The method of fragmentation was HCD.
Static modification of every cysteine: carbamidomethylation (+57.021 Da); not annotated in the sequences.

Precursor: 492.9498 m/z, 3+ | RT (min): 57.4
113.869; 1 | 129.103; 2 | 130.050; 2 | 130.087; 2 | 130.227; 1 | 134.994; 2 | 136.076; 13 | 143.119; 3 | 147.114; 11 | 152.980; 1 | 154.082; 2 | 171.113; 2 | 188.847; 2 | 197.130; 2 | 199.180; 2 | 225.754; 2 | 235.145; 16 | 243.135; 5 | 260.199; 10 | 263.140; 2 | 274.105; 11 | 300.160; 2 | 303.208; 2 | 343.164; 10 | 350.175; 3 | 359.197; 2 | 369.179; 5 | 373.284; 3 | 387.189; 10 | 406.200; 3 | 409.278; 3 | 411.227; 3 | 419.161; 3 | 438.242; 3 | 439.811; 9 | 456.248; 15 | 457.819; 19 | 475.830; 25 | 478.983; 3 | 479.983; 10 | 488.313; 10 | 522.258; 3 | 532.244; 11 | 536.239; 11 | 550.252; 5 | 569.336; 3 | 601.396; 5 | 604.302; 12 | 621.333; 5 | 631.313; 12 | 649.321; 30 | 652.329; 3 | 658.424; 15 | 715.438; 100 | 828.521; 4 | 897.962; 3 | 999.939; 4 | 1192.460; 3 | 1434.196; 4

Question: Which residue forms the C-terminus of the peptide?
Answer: Lysine (K)

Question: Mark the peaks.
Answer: y1 +K = 147.11, y2 +I = 260.20, y3 +I = 373.28, y4 +D = 488.31, y5 +L = 601.40, y6 +G = 658.42, y7 +G = 715.44, y8 +I = 828.52, b2 +YV = 263.14, b3 +S = 350.18, b5 +GE = 536.24, b6 +L = 649.32, y1-H2O = 129.10, y1-NH3 = 130.09, b6-H2O = 631.31, a2 = 235.15, IG-CO internal = 143.12, IG internal = 171.11, EL internal = 243.14, SGE internal = 274.11, GGLD internal = 343.16, SGEL internal = 387.19, Imm-Y = 136.08

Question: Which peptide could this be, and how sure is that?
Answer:
#1 YVSGELIGGLDIIK - 0.99